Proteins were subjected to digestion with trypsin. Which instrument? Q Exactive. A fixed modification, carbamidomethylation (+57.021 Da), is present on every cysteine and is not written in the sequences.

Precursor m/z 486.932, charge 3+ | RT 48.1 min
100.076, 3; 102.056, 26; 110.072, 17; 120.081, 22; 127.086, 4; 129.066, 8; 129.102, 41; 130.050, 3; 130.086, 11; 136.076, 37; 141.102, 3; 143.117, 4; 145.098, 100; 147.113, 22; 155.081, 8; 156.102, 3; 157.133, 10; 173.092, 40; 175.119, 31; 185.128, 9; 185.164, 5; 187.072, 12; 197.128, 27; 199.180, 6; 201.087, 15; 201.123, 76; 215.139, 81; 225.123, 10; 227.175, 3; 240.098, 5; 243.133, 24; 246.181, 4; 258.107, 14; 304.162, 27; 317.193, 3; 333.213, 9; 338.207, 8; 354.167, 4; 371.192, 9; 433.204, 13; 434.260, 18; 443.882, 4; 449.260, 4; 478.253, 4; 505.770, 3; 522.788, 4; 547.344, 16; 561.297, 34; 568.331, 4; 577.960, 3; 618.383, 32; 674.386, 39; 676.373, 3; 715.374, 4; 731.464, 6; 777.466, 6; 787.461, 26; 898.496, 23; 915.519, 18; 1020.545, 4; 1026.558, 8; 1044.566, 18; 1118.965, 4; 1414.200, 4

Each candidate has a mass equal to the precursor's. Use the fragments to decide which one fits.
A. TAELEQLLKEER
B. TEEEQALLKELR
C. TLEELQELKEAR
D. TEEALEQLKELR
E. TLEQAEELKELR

Candidate A.

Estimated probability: 99%
Marked peaks:
* 102.056 = immonium E
* 145.098 = a2
* 155.081 = b2-18
* 173.092 = b2
* 175.119 = y1
* 304.162 = y2
* 371.192 = internal-LEQ
* 433.204 = y3
* 449.260 = y7-18^2+
* 522.788 = y8^2+
* 561.297 = y4
* 674.386 = y5
* 787.461 = y6
* 898.496 = b8
* 915.519 = y7
* 1026.558 = y8-18
* 1044.566 = y8